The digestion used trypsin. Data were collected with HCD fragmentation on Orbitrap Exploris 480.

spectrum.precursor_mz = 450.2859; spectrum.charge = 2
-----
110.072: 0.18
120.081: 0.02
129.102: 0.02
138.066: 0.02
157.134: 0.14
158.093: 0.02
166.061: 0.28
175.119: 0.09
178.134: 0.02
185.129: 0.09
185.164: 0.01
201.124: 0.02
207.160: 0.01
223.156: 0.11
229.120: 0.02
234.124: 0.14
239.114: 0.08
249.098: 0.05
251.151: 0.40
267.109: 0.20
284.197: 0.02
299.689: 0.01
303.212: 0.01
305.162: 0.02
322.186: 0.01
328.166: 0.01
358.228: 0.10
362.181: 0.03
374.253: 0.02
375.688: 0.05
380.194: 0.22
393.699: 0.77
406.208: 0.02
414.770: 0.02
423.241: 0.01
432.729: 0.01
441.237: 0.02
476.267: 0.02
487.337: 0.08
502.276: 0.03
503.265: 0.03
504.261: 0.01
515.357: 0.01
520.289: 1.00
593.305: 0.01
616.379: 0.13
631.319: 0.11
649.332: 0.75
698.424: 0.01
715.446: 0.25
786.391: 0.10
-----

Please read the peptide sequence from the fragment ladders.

Precursor (2+) at m/z 450.2859: neutral mass 898.557 Da.

We read the y series from the C-terminus, starting from water plus a proton (19.018):
y1 175.119: +156.101 = R
y2 303.212: +128.093 = K
y3 374.253: +71.041 = A
y4 487.337: +113.084 = L/I
y5 616.379: +129.042 = E
y6 715.446: +99.067 = V
Taking the last y ion from MH+ leaves 184.12 = a gap that fits A + L/I (order open)

b series (read from the N-terminus; start 1.007, a proton):
b2 185.129: +184.122 = a gap that fits A + L/I (order open)
b3 284.197: +99.068 = V

Reading, N- to C-terminus: <184.122>VELAKR (unresolved stretches are given as masses). Read L as L or I.

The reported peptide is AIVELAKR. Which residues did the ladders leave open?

Gap 184.122 -> AI (184.121)
The peptide's calculated mass is 898.560 Da.

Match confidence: very likely
Peak labels:
157.134	a2+
158.093	y1-NH3+
175.119	y1+
185.129	b2+
284.197	b3+
299.689	y5-H2O++
303.212	y2+
358.228	y6++
374.253	y3+
414.770	y7++
487.337	y4+
616.379	y5+
698.424	y6-NH3+
715.446	y6+